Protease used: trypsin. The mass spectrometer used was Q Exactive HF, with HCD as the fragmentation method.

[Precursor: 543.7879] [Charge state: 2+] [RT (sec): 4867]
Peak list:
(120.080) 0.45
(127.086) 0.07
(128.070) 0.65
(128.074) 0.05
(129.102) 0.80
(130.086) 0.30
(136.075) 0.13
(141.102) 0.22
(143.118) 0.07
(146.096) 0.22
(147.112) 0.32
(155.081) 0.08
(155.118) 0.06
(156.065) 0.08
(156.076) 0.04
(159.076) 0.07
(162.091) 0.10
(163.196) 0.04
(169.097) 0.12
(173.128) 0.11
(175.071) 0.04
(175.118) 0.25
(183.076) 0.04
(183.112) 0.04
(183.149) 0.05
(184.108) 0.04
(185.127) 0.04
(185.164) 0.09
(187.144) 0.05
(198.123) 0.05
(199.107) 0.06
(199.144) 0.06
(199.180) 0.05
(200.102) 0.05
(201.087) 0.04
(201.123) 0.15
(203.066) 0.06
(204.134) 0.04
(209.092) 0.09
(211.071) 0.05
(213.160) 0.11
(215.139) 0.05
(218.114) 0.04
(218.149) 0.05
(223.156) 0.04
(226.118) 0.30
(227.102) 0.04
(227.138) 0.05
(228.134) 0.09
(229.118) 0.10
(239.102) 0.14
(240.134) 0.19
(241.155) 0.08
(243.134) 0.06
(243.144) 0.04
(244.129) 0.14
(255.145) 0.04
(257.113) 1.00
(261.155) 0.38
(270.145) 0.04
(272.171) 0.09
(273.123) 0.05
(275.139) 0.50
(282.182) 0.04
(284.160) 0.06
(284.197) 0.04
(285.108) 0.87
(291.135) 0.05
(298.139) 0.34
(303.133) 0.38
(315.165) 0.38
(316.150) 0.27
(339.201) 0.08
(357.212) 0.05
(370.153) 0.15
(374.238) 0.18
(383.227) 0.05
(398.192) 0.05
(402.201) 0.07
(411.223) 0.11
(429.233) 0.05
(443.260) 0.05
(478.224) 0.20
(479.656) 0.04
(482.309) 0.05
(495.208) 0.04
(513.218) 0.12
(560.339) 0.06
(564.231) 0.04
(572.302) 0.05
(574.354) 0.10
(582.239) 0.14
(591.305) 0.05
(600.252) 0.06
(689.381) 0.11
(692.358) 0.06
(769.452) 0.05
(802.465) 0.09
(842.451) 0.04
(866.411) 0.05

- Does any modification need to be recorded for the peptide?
  Yes, the peptide carries an acetaldehyde adduct on the N-terminus.

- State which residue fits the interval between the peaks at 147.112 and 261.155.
  A difference of 114.043 is observed; it matches asparagine (N), residue mass 114.043.

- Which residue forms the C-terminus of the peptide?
  Lysine (K).

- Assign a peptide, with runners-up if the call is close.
  1. [Delta:H(2)C(2)]-EEIDSILNK	0.90

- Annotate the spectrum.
  m/z 257.113: a2
m/z 285.108: b2
m/z 129.102: y1-H2O
m/z 128.070: a1
m/z 261.155: y2
m/z 298.139: int(IDS-H2O)
m/z 147.112: y1
m/z 130.086: y1-NH3
m/z 316.150: int(IDS)
m/z 374.238: y3
m/z 244.129: y2-NH3
m/z 582.239: b5-H2O
m/z 513.218: b4
m/z 689.381: y6
m/z 574.354: y5
m/z 802.465: y7
m/z 156.065: b1
m/z 600.252: b5
m/z 429.233: int(IDSI)
m/z 357.212: y3-NH3
m/z 398.192: b3
m/z 243.144: y2-H2O
m/z 495.208: b4-H2O

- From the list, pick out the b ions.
  b1, b2, b3, b4 and b5.

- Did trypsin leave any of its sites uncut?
  No site was missed.

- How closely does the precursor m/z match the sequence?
  Theory gives m/z 543.7875; the error is then +0.7 ppm.